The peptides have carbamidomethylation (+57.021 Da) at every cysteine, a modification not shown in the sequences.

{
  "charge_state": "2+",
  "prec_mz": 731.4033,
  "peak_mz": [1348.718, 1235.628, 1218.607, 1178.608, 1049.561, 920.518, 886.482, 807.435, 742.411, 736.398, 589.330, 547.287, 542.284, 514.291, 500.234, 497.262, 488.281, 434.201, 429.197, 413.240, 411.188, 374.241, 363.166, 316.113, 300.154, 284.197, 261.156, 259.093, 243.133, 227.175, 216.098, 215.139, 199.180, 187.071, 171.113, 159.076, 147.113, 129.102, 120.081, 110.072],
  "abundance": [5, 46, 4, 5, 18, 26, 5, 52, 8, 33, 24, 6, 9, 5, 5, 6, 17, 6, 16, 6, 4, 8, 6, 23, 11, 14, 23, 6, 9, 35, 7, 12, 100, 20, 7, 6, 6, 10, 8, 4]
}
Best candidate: LLGQ[Deamidated]EIAFTNINK
Estimated confidence: 0.99
Mods: deamidation on Q4
Formula: C66H108N16O21
Monoisotopic mass: 1460.7875 Da
Share of listed intensity explained: 94%
Neutral mass: 1460.792 Da
Stretches of unproven order: none
Peak annotations:
120.081,imm. F
129.102,y1-H2O
147.113,y1
159.076,int GQ[Deamidated]-CO
171.113,int LG
187.071,int GQ[Deamidated]
199.180,a2
215.139,int EI-CO
216.098,int TN
227.175,b2
243.133,int EI
259.093,int Q[Deamidated]E
261.156,y2
284.197,b3
300.154,int LGQ[Deamidated]
316.113,int GQ[Deamidated]E
363.166,int FTN
374.241,y3
413.240,b4
429.197,int LGQ[Deamidated]E
434.201,int AFTN
488.281,y4
514.291,a5
542.284,b5
589.330,y5
736.398,y6
807.435,y7
920.518,y8
1049.561,y9
1178.608,y10
1218.607,y11-NH3
1235.628,y11
1348.718,y12

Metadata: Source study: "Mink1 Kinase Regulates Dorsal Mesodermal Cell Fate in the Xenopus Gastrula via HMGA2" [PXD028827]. The sample originates from Xenopus tropicalis. Recorded on LTQ Orbitrap Elite.